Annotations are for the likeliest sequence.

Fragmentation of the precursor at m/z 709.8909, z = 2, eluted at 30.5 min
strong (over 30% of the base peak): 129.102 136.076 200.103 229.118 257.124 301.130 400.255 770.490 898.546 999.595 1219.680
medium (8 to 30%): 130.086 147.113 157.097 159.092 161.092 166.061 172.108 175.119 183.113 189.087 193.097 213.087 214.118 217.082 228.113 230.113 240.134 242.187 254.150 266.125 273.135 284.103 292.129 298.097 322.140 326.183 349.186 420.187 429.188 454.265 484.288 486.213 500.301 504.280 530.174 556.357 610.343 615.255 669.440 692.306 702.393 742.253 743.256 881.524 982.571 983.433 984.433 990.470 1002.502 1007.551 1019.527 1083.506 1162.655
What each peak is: 147.11 [y1 +K] | 400.26 [y4 +PGV] | 556.36 [y5 +R] | 669.44 [y6 +L] | 770.49 [y7 +T] | 898.55 [y8 +Q] | 999.60 [y9 +T] | 500.30 [y9 2+] | 1162.66 [y10 +Y] | 1219.68 [y11 +G] | 610.34 [y11 2+] | 200.10 [b2 +(carb)-GV] | 257.12 [b3 +G] | 420.19 [b4 +Y] | 1019.53 [b9] | 129.10 [y1-H2O] | 130.09 [y1-NH3] | 881.52 [y8-NH3] | 982.57 [y9-NH3] | 1002.50 [b9-NH3] | 172.11 [a2] | 157.10 [int VG] | 230.11 [int TQ] | 254.15 [int PGV] | 322.14 [int GYT] | 136.08 [immonium Y]
Hits: {"(carb)-GVGYTQTLRPGVK": "very high, 99%"}
Formula: C62H103N19O19; Monoisotopic mass: 1417.7678 Da; Error: -0.4 ppm; Share of listed intensity explained: 57%; From protein: Non-selective voltage-gated ion channel VDAC2 (VDAC2, P45880); Organism: Homo sapiens; Measured neutral mass: 1417.767 Da

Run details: The sample under study is from Homo sapiens. The technique used to fragment the peptides was HCD.